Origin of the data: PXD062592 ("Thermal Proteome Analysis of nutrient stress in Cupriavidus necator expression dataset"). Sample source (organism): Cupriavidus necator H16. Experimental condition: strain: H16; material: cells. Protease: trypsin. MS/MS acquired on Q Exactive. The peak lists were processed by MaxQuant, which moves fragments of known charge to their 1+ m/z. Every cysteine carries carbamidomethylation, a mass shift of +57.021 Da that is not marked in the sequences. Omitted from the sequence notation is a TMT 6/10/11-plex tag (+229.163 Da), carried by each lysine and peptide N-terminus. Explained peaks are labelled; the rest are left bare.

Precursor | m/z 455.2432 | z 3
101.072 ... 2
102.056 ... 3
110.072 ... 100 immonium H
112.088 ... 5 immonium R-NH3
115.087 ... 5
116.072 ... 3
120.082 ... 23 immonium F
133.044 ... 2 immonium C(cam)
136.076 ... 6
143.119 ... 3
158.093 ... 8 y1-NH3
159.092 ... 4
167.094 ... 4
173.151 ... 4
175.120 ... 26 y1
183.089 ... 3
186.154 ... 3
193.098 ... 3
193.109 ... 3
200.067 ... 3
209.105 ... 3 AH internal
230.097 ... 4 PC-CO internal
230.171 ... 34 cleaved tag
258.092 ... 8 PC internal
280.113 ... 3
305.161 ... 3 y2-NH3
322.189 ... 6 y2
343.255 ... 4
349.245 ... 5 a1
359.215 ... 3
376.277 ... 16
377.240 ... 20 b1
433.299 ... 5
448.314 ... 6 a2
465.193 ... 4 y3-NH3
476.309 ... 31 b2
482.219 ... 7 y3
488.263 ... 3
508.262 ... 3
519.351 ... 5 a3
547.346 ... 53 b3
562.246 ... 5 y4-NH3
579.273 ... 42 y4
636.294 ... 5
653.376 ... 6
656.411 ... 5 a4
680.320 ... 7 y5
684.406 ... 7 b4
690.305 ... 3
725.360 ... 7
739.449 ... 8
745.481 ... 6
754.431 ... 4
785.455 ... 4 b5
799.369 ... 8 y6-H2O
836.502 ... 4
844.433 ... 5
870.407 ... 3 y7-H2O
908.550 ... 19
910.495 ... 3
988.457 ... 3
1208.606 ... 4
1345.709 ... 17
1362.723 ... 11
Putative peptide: FVAHTPCFR
Estimated probability: 99%
Chemical formula: C60[13C]4H95N16[15N]O14S
Theoretical neutral mass: 1362.7070 Da
Precursor mass error: +0.6 ppm
Bond coverage: 8 of 8
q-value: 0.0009
Source protein: Serine--tRNA ligase (serS, Q0KDK9)
Protein positions: 262-270
Protein's organism: Cupriavidus necator
Order not fixed by the main ion series: none